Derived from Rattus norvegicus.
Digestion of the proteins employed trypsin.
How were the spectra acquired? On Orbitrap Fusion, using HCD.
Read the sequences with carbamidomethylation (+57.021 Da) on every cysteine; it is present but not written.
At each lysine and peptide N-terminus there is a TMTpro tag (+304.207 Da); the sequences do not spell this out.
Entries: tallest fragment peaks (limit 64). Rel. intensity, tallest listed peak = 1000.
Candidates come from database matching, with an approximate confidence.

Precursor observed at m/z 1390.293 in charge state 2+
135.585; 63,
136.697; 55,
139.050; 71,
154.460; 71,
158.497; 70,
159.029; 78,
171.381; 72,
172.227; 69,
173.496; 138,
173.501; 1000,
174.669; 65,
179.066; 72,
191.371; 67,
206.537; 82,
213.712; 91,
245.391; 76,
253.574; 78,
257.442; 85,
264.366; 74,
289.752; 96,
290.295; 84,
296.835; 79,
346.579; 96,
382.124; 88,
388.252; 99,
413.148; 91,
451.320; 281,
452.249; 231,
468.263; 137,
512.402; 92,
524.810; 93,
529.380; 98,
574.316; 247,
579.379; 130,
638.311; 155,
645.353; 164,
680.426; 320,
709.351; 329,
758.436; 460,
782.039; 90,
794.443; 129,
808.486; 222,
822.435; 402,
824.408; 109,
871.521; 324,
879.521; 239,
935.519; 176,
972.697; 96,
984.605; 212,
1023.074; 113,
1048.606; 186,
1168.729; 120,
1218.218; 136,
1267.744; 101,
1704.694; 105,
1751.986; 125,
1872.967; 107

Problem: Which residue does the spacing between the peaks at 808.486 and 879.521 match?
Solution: It works out to 71.035, which fits alanine (A) (residue mass 71.037).

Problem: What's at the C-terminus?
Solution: K = lysine.

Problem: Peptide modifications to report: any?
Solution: Yes. To be listed: oxidation on M1.

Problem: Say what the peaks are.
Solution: 451.320 is y1, 452.249 is b1, 574.316 is b3-CH4SO, 579.379 is y2, 638.311 is b3, 645.353 is b4-CH4SO, 680.426 is y3, 709.351 is b4, 758.436 is b5-CH4SO, 794.443 is a5, 808.486 is y4, 822.435 is b5, 871.521 is b6-CH4SO, 879.521 is y5, 935.519 is b6, 984.605 is b7-CH4SO, 1048.606 is b7, 1168.729 is b9-CH4SO

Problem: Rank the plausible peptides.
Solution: M(+15.99)ADAIILAIAGGQELLAQTQK, probability 0.99